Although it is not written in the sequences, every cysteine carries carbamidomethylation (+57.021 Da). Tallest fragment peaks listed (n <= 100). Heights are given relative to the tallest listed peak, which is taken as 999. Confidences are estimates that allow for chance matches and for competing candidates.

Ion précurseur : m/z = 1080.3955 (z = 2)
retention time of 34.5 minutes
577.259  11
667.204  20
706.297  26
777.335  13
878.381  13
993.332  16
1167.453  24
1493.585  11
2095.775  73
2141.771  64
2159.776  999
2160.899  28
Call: M(+15.99)EDAGM(+15.99)YYCETAEEGTDR, probability 90%
Mass error: -0.0 ppm | Matched intensity: 87% | Bonds covered: 6 of 17 | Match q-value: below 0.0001 | From protein: Serpin peptidase inhibitor, clade G (C1 inhibitor), member 1 (LOC100135924, A0A8K9XK11) | Location: 187-204 | Order taken from the database: M1-M6, C9-E10, E14-R18
Peak identities: y5+ 577.26 | b6+ 667.20 | y6+ 706.30 | y7+ 777.34 | y8+ 878.38 | b8+ 993.33 | y10+ 1167.45 | y12+ 1493.59 | prec+ 2159.78

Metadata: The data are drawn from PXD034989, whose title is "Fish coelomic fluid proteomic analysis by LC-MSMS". The digesting enzyme was trypsin. Run on timsTOF Pro.